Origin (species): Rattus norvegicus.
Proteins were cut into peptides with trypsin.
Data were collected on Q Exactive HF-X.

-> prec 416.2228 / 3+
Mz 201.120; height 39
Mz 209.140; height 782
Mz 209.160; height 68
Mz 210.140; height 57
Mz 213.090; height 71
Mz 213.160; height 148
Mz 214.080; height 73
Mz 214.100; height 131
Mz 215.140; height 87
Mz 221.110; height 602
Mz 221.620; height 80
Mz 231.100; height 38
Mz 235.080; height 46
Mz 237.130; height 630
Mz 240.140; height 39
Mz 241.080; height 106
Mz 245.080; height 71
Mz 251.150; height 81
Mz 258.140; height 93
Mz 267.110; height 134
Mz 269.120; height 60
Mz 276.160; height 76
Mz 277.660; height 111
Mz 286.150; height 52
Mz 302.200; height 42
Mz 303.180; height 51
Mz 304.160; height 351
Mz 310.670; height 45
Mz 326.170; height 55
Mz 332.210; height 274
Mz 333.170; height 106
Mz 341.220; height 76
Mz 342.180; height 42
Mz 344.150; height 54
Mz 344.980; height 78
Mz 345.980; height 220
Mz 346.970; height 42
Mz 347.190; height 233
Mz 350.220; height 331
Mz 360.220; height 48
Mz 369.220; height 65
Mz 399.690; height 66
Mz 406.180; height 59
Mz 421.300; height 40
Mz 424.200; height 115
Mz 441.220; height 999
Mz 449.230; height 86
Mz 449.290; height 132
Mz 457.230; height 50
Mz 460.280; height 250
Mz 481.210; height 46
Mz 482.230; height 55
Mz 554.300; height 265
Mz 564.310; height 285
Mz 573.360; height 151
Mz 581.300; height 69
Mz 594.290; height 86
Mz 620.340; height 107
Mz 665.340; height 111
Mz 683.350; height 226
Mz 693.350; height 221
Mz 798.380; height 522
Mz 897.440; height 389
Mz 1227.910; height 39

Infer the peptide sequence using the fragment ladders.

A neutral mass of 1245.647 Da follows from the precursor at m/z 416.2228 with charge 3+.

The y ions, taken from the C-terminus, build up from water plus a proton (19.018):
y2 304.160: +285.142 = perhaps E + R, or V + W (order unknown)
y3 441.220: +137.060 = H
y4 554.300: +113.080 = L/I
y5 683.350: +129.050 = E
y6 798.380: +115.030 = D
y7 897.440: +99.060 = V
Last y ion to MH+: 349.21 = an open gap

The b ladder begins at 1.007 (a proton) and is read from the N-terminus:
b2 237.130: +236.123 = perhaps H + V (order unknown)
b3 350.220: +113.090 = L/I
b4 449.290: +99.070 = V
b5 564.310: +115.020 = D
b6 693.350: +129.040 = E

So far the sequence reads {236.123}LVDELH{285.142}, with masses in place of the unread parts. Read L as L or I.

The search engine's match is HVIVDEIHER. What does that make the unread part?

236.123 Da is HV, whose residues add up to 236.127.
285.142 Da is ER, whose residues add up to 285.144.
The whole peptide comes to 1245.647 Da, against 1245.647 measured.

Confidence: 99%
Interpreted peaks: a2 (209.140); internal VI (213.160); y3(2+) (221.110); b2 (237.130); internal IH (251.150); internal HE (267.110); y4(2+) (277.660); y2-18 (286.150); y2 (304.160); b3-18 (332.210); y5-18(2+) (333.170); y5(2+) (342.180); b3 (350.220); y6(2+) (399.690); y3-17 (424.200); y3 (441.220); y7(2+) (449.230); b4 (449.290); internal IVDE (457.230); y4 (554.300); b5 (564.310); y5-18 (665.340); y5 (683.350); b6 (693.350); y6 (798.380); y7 (897.440)